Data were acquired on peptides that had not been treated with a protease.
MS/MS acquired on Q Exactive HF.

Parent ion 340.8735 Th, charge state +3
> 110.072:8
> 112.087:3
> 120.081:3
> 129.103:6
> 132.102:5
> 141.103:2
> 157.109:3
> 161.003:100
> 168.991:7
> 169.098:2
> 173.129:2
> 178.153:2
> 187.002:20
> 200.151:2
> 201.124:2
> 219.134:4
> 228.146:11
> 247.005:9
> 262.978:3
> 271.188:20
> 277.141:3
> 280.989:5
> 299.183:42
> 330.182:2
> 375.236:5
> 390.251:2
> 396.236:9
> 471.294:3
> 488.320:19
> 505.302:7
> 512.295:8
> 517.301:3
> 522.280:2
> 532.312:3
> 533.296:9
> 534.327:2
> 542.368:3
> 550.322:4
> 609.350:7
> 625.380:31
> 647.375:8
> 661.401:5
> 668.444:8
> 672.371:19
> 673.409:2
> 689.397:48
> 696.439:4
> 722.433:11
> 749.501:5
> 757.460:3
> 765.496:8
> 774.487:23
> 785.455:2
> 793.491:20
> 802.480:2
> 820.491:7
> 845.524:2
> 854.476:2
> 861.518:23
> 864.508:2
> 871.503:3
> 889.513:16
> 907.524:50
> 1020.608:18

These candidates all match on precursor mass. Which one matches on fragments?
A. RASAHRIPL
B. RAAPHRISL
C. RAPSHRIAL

RAAPHRISL, labeled B. Counting the matched b and y ions gives 4 for A, 13 for B and 4 for C.

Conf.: 0.99
Peak identities: 132.10 y1; 219.13 y2; 488.32 y4; 625.38 y5; 722.43 y6; 864.51 y8; 228.15 b2; 299.18 b3; 396.24 b4; 533.30 b5; 689.40 b6; 802.48 b7; 889.51 b8; 201.12 y2-H2O; 471.29 y4-NH3; 672.37 b6-NH3; 785.46 b7-NH3; 871.50 b8-H2O; 200.15 a2; 271.19 a3; 505.30 a5; 661.40 a6; 774.49 a7; 861.52 a8; 1020.61 prec; 110.07 imm(H); 112.09 imm(R-NH3)